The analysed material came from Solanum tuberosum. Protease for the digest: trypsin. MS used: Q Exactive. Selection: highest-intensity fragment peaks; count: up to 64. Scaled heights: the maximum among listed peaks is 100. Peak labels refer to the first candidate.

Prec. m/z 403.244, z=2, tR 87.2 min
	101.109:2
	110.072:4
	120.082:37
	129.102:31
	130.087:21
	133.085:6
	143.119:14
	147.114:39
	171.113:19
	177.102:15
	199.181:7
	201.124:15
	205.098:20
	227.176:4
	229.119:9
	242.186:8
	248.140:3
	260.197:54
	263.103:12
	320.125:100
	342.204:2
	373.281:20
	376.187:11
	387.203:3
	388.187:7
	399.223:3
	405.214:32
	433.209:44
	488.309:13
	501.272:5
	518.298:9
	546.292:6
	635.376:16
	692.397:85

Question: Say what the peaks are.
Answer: [(147.114, "y1"), (260.197, "y2"), (373.281, "y3"), (488.309, "y4"), (635.376, "y5"), (692.397, "y6"), (171.113, "b2"), (433.209, "b4"), (546.292, "b5"), (129.102, "y1-H2O"), (130.087, "y1-NH3"), (242.186, "y2-H2O"), (143.119, "a2"), (405.214, "a4"), (518.298, "a5"), (177.102, "GF-CO internal"), (199.181, "IL-CO internal"), (201.124, "DI-CO internal"), (205.098, "GF internal"), (227.176, "IL internal"), (229.119, "DI internal"), (263.103, "FD internal"), (320.125, "GFD internal"), (342.204, "DIL internal"), (376.187, "FDI internal"), (101.109, "Imm-K"), (120.082, "Imm-F")]

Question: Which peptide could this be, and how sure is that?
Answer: IGFDILK (prob. 0.99)

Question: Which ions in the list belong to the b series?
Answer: b2, b4 and b5.

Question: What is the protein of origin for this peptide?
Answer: Eukaryotic translation initiation factor 3f, eif3f (M1CNR2), residues 176 to 182 (other genes whose proteins hold it: 1).

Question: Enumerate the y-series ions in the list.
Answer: y1, y2, y3, y4, y5 and y6.